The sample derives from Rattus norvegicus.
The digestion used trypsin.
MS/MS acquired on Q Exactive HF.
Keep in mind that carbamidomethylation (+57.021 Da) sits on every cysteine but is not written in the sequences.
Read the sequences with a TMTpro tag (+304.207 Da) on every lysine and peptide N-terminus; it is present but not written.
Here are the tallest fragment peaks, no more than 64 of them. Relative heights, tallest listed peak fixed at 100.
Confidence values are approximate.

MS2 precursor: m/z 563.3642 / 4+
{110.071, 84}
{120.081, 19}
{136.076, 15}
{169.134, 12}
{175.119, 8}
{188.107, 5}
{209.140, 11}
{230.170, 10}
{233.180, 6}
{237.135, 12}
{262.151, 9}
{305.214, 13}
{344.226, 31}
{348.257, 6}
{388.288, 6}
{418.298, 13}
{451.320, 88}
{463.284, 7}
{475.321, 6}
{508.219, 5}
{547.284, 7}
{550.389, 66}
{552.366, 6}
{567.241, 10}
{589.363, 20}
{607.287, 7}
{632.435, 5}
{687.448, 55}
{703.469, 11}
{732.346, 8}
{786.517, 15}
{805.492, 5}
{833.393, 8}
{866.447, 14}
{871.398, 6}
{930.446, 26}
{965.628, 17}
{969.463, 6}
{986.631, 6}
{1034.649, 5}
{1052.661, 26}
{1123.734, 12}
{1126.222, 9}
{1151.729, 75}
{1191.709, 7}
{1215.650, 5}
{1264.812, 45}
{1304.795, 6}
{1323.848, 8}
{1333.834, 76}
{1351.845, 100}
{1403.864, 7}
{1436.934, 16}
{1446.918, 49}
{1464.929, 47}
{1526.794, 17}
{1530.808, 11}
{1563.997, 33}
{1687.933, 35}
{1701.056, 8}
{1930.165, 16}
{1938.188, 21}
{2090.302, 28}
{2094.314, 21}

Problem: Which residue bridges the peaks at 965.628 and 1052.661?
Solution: Peak-to-peak difference 87.033; matches serine (S), residue mass 87.032.

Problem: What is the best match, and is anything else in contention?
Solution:
#1 LKDSVLSLVHVK (99%)

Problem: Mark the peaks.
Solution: 110.071 = imm(H); 209.140 = internal VH-CO; 237.135 = internal VH; 305.214 = cleaved tag; 344.226 = y3++; 418.298 = b1; 451.320 = y1; 550.389 = y2; 687.448 = y3; 786.517 = y4; 965.628 = b3; 986.631 = y6; 1034.649 = b4-H2O; 1052.661 = b4; 1123.734 = a5; 1151.729 = b5; 1264.812 = b6; 1323.848 = a7; 1333.834 = b7-H2O; 1351.845 = b7; 1436.934 = a8; 1446.918 = b8-H2O; 1464.929 = b8; 1563.997 = b9; 1701.056 = b10

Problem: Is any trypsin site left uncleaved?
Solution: Missed sites: 1, after K2.

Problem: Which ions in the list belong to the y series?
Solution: y1, y2, y3, y4 and y6.

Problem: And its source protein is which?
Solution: C-Jun-amino-terminal kinase-interacting protein 3 (Mapk8ip3, E9PSK7), residues 984 to 995.